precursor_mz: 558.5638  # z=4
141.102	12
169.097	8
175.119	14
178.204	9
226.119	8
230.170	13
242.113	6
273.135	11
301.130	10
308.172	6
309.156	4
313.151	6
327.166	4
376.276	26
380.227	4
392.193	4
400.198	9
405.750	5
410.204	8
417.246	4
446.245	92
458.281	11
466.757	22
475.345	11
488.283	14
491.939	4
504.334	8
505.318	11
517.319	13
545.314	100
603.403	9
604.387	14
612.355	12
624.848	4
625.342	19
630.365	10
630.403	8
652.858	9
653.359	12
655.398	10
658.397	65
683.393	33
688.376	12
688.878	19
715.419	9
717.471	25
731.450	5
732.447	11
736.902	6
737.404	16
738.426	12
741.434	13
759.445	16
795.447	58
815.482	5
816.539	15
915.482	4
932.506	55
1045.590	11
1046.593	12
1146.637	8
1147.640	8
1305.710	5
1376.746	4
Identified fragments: [(545.314, "b3"), (446.245, "b2"), (658.397, "b4"), (795.447, "y7"), (932.506, "y8"), (466.757, "y8^2+"), (688.878, "y13^2+ isotope"), (625.342, "y5"), (759.445, "b5"), (175.119, "y1"), (488.283, "y4"), (230.170, "tag ion"), (741.434, "b5-H2O"), (517.319, "a3"), (141.102, "PA-CO internal"), (688.376, "y13^2+"), (653.359, "y12^2+ isotope"), (1046.593, "y9 isotope"), (738.426, "y6"), (1045.590, "y9"), (652.858, "y12^2+"), (1147.640, "y10 isotope"), (226.119, "PAG internal"), (630.403, "a4"), (1146.637, "y10"), (169.097, "PA internal"), (736.902, "y14^2+"), (308.172, "IHG internal"), (731.450, "a5"), (327.166, "TPAG internal"), (417.246, "y3"), (915.482, "y8-NH3")]
Peptide call: (+229.16)-TDVLTPAGTTIHGLHALER (prob. 99%)
Elemental formula: C95[13C]4H164N27[15N]O30
Calculated monoisotopic mass: 2230.2273 Da
Explained intensity: 67%
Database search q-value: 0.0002
Protein: Pyrroline-5-carboxylate reductase 3 (Pycr3, Q9DCC4)
Residues: 232-250
Taxon: Mus musculus
Measured neutral mass: 2230.226 Da
Order taken from the database: T1-D2, G8-T9, L17-E18

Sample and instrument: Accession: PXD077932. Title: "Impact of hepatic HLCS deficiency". Sample from Mus musculus. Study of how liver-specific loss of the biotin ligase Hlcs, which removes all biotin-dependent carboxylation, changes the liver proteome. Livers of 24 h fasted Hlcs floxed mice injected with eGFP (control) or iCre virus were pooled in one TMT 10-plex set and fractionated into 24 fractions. Sample details: run type: fraction series; material: liver; genotype: Hlcs floxed; time: 24 h fasted; tmt mix: eGFP-injected control and iCre-injected Hlcs liver knockout; fraction: 4. Digestion of the proteins employed trypsin. Which instrument and fragmentation? Orbitrap Fusion Lumos and HCD.